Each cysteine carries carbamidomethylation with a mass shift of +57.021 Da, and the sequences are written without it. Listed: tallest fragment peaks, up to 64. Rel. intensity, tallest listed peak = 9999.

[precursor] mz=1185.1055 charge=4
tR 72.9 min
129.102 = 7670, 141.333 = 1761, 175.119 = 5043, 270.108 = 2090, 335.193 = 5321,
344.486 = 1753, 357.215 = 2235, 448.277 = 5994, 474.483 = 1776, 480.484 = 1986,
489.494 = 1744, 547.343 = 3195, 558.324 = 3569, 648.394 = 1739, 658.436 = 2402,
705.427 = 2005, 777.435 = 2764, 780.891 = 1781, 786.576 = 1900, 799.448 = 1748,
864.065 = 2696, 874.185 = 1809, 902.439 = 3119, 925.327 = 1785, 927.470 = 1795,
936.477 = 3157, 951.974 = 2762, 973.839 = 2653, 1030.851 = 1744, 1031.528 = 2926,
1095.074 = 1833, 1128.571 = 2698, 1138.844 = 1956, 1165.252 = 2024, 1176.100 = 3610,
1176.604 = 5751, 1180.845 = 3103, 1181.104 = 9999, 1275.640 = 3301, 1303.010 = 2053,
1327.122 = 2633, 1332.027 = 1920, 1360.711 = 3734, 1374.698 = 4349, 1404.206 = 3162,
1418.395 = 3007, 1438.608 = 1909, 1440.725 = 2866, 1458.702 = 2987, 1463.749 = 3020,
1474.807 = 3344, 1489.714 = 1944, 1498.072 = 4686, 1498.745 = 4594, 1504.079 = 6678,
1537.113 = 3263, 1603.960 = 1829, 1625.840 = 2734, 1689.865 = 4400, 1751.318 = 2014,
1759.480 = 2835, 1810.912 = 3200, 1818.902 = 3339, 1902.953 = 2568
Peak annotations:
- 175.119: y1
- 1689.865: y14
- 1374.698: y34 3+
- 1360.711: y11
- 1818.902: y15
- 658.436: y5
- 357.215: b3
- 1095.074: y18 2+
Peptide candidates:
1) KVEEEEDESALKRSELVNWYLKEIESEIDSEEELINKKR selected as M+1: 60%
Neutral mass: 4736.393 Da (M+1 peak)

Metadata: The biological material was derived from Homo sapiens. Sample conditions: clinical group: histologically normal; time: fetal; material: ovary; extract: basic reversed-phase peptide fractionation; method: basic reversed-phase fractionation, LTQ Orbitrap Elite; fraction: 10. Peptides were generated by digestion with trypsin. Peptides were fragmented with HCD.